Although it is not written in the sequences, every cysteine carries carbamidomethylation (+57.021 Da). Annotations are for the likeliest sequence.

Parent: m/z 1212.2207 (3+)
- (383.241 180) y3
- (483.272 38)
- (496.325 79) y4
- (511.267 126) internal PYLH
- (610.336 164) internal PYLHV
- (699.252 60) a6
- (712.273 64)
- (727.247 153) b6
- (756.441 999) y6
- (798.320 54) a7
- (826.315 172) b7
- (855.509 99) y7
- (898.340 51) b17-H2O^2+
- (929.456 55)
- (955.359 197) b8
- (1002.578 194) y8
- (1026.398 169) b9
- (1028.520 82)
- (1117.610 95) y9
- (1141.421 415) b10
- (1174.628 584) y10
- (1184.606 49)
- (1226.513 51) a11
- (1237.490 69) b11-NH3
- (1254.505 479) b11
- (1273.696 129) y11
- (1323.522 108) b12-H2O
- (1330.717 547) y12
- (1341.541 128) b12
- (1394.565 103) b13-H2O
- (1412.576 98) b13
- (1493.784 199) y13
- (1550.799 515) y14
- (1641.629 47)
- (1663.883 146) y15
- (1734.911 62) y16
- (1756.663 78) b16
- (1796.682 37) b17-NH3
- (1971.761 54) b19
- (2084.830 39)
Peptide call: NEADCHVEADISANDDGSALGYGVGDFVPYLHVK
Match probability: 99%
Runners-up: nothing close
Molecular formula: C157H232N42O56S; Calculated monoisotopic mass: 3633.6318 Da; Precursor error: +2.3 ppm; Explained intensity: 95%; Cleavages seen: 22 of 33; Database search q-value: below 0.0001; Protein: 34 kDa membrane antigen (tpd, A0A0B7H054); Location: 89-122; Neutral mass: 3633.640 Da; Residues whose order the peaks leave open: N1-H6, N14-D16, G17-S18, P29-Y30, H32-K34

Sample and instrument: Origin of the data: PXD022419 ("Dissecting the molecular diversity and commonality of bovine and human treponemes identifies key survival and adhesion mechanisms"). Sample conditions: organism: Treponema phagedenis; material: cell pellet. The protease here was trypsin. MS used: Q Exactive.